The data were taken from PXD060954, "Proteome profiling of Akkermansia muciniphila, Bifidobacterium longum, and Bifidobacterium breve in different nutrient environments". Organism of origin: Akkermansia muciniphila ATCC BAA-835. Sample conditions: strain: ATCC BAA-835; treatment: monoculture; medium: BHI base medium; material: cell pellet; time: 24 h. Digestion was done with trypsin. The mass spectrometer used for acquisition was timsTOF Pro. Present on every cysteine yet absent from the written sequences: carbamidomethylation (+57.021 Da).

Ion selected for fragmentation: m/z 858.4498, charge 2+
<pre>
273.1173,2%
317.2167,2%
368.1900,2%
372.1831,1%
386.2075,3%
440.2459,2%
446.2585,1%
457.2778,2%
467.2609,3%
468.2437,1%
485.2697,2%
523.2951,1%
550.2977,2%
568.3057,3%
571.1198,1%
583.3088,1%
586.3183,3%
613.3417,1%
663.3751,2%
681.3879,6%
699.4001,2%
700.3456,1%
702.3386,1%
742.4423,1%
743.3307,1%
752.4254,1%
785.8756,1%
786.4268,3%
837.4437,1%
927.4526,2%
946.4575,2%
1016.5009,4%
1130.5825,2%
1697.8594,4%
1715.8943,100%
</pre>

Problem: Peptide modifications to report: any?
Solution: None.

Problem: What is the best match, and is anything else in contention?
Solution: LGNTVTIACPDKELGK
Chance of being right: 99%

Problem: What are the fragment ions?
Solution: 317.2167: y3; 446.2585: y4; 786.4268: y7; 946.4575: y8; 1130.5825: y10; 485.2697: b5; 586.3183: b6; 699.4001: b7; 700.3456: b13²⁺; 368.1900: b4-H2O; 467.2609: b5-H2O; 468.2437: b5-NH3; 568.3057: b6-H2O; 681.3879: b7-H2O; 752.4254: b8-H2O; 457.2778: a5; 1715.8943: parent; 273.1173: int(GNT); 372.1831: int(GNTV); 583.3088: int(PDKEL)

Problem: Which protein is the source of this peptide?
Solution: Beta-hexosaminidase Amuc_2136 (Amuc_2136, B2UPR7), residues 129 to 144.

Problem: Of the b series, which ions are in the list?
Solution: b5, b6, b7 and b13.

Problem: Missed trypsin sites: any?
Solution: After K12; 1 in total.

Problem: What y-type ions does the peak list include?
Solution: y3, y4, y7, y8 and y10.